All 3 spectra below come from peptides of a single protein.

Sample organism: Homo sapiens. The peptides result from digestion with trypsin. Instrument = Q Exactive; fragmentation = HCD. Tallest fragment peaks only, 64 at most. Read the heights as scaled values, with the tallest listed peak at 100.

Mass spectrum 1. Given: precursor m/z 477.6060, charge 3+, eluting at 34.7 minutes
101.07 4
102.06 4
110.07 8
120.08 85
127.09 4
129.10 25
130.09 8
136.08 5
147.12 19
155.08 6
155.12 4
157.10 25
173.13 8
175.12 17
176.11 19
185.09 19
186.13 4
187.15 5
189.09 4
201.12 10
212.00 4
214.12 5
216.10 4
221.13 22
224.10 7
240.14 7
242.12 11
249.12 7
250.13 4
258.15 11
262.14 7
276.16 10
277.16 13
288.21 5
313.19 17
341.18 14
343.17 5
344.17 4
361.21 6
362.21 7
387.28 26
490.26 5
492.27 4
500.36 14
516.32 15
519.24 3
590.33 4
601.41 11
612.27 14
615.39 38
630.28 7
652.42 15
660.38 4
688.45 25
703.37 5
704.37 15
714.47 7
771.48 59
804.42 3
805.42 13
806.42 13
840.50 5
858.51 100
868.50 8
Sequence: EKEDGAISTIVLR
Posterior probability: 0.99
Ions assigned:
- 175.12: y1
- 288.21: y2
- 387.28: y3
- 500.36: y4
- 601.41: y5
- 688.45: y6
- 258.15: b2
- 630.28: b6
- 240.14: b2-H2O
- 185.09: b3-H2O(2+)
- 612.27: b6-H2O
- 102.06: a1

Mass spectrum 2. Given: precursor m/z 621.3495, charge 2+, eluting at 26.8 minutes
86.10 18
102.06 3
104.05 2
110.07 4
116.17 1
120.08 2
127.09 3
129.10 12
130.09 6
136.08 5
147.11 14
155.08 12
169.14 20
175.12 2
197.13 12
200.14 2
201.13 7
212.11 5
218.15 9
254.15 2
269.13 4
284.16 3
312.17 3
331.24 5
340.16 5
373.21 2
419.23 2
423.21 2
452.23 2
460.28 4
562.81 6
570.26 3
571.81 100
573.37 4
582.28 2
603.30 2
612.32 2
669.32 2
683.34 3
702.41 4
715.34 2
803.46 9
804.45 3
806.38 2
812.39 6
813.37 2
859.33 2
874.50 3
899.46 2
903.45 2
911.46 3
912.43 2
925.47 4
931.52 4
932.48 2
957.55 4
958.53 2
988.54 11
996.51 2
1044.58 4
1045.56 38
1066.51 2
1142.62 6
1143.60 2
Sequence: VPGGGATEIELAK
Posterior probability: 0.99
Ions assigned:
- 147.11: y1
- 218.15: y2
- 331.24: y3
- 460.28: y4
- 573.37: y5
- 702.41: y6
- 803.46: y7
- 874.50: y8
- 931.52: y9
- 988.54: y10
- 1045.56: y11
- 1142.62: y12
- 571.81: y12(2+)
- 197.13: b2
- 254.15: b3
- 669.32: b8
- 911.46: b10
- 129.10: y1-H2O
- 130.09: y1-NH3
- 200.14: y2-H2O
- 201.13: y2-NH3
- 562.81: y12-H2O(2+)
- 169.14: a2
- 127.09: internal PG-CO
- 155.08: internal PG
- 212.11: internal PGG
- 269.13: internal PGGG
- 340.16: internal PGGGA
- 86.10: Imm-L/I
- 102.06: Imm-E

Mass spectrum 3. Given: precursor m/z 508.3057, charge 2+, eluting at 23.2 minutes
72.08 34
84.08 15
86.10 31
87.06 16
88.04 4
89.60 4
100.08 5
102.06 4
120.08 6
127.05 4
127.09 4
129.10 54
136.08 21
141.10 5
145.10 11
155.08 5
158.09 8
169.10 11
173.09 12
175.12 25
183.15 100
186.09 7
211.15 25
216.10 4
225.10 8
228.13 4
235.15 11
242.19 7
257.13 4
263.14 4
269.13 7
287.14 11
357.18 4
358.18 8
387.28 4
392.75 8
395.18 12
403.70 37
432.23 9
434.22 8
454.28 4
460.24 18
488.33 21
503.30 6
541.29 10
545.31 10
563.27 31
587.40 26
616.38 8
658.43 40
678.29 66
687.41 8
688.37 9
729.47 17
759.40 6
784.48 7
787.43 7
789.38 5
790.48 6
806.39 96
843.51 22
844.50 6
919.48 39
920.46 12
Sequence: ATNAAVTVLR
Posterior probability: 0.99
Ions assigned:
- 175.12: y1
- 387.28: y3
- 488.33: y4
- 587.40: y5
- 658.43: y6
- 729.47: y7
- 843.51: y8
- 173.09: b2
- 287.14: b3
- 358.18: b4
- 158.09: y1-NH3
- 155.08: b2-H2O
- 269.13: b3-H2O
- 145.10: a2
- 257.13: internal NAA
- 72.08: Imm-V
- 86.10: Imm-L/I
- 87.06: Imm-N

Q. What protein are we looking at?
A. T-complex protein 1 subunit theta (CCT8, P50990).

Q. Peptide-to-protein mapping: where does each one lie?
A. EKEDGAISTIVLR (366-378), VPGGGATEIELAK (409-421), ATNAAVTVLR (511-520).

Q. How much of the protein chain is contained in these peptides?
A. 36 of its 548 residues (7%).